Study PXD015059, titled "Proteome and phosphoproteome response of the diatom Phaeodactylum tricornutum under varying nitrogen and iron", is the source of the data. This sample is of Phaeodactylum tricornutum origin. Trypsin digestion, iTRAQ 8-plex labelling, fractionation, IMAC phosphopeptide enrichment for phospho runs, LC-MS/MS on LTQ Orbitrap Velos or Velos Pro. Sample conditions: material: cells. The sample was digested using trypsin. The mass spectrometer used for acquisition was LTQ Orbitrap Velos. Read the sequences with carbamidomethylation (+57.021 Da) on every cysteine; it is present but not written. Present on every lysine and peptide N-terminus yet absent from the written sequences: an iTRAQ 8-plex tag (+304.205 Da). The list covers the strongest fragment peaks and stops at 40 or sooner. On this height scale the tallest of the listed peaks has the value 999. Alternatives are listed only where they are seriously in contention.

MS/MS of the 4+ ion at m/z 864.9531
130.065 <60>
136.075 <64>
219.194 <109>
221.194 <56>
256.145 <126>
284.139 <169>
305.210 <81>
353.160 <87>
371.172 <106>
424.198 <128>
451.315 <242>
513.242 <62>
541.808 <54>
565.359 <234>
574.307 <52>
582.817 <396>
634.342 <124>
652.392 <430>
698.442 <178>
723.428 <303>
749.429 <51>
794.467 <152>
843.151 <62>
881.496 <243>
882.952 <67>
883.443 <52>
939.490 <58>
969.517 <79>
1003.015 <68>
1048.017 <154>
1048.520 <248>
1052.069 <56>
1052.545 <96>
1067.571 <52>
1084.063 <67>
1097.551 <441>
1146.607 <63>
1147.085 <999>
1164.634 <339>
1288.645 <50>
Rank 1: TLETYGLNAVCTHLGCVVPWSAASNK
Match confidence: confident
PTMs: only the fixed ones
Formula: C138[13C]14H242N40[15N]2O45S2
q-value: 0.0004
Source protein: plastoquinol--plastocyanin reductase (PHATR_13358, B5Y3C9)
Precursor neutral mass: 3455.783 Da
Order not shown by the fragments: T1-T4, Y5-G6, L7-H13, G15-C16
Fragment ions:
130.065 <60> (?)
136.075 <64> (imm Y)
219.194 <109> (?)
221.194 <56> (?)
256.145 <126> (internal PW-CO)
284.139 <169> (internal PW)
305.210 <81> (tag ion)
353.160 <87> (internal PWS-H2O)
371.172 <106> (internal PWS)
424.198 <128> (?)
451.315 <242> (y1)
513.242 <62> (internal PWSAA)
541.808 <54> (?)
565.359 <234> (y2)
574.307 <52> (y8-NH3++)
582.817 <396> (y8++)
634.342 <124> (?)
652.392 <430> (y3)
698.442 <178> (?)
723.428 <303> (y4)
749.429 <51> (b4)
794.467 <152> (y5)
843.151 <62> (?)
881.496 <243> (y6)
882.952 <67> (b13++)
883.443 <52> (?)
939.490 <58> (b14++)
969.517 <79> (b6)
1003.015 <68> (?)
1048.017 <154> (b16++)
1048.520 <248> (b16++ 13C)
1052.069 <56> (?)
1052.545 <96> (?)
1067.571 <52> (y7)
1084.063 <67> (?)
1097.551 <441> (b17++)
1146.607 <63> (y8-H2O)
1147.085 <999> (b18++)
1164.634 <339> (y8)
1288.645 <50> (b20++)